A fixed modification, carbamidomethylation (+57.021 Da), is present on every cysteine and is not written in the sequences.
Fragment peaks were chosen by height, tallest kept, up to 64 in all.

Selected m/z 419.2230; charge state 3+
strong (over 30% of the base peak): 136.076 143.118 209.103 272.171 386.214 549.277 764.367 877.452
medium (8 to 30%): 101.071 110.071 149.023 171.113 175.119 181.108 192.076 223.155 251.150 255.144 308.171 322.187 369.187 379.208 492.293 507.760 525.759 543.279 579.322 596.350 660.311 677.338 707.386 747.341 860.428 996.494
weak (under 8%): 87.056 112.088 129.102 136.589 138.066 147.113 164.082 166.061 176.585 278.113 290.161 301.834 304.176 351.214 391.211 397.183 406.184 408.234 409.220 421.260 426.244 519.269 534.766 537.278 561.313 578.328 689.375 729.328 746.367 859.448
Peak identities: 175.119 -> y1 +R, 272.171 -> y2 +P, 136.589 -> y2(2+), 386.214 -> y3 +N, 549.277 -> y4 +Y, 677.338 -> y5 +Q, 764.367 -> y6 +S, 877.452 -> y7 +L, 507.760 -> y8(2+) +H, 543.279 -> y9(2+) +A, 171.113 -> b2 +AV, 379.208 -> b4 +AH, 492.293 -> b5 +L, 579.322 -> b6 +S, 707.386 -> b7 +Q, 255.144 -> y2-NH3, 369.187 -> y3-NH3, 660.311 -> y5-NH3, 747.341 -> y6-NH3, 859.448 -> y7-H2O, 860.428 -> y7-NH3, 996.494 -> y8-H2O, 534.766 -> y9-NH3(2+), 561.313 -> b6-H2O, 689.375 -> b7-H2O, 143.118 -> a2, 351.214 -> a4, 181.108 -> int(AH-CO), 209.103 -> int(AH), 223.155 -> int(HL-CO), 251.150 -> int(HL), 278.113 -> int(YN), 308.171 -> int(VAH), 322.187 -> int(AHL), 409.220 -> int(AHLS), 87.056 -> Imm-N, 101.071 -> Imm-Q, 110.071 -> Imm-H, 112.088 -> Imm-R-NH3, 136.076 -> Imm-Y
Putative peptide: AVAHLSQYNPR (prob. 0.99)
Mods: none | Theoretical neutral mass: 1254.6469 Da | Error: +0.2 ppm | Bond coverage: 9 of 10 | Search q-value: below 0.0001 | Protein: F-box domain-containing protein (SMACR_02533, A0A8S8ZLJ6) | Measured neutral mass: 1254.647 Da

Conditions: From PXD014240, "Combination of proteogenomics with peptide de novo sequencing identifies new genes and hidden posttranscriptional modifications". Organism of origin: Sordaria macrospora. Recorded for this sample: strain: R19027 (wild type); genotype: wild type; genome: PRJNA391581; material: mycelium; time: 7 days; medium: BMM liquid medium; method: trypsin digestion, pH 8. The enzyme used for digestion was trypsin.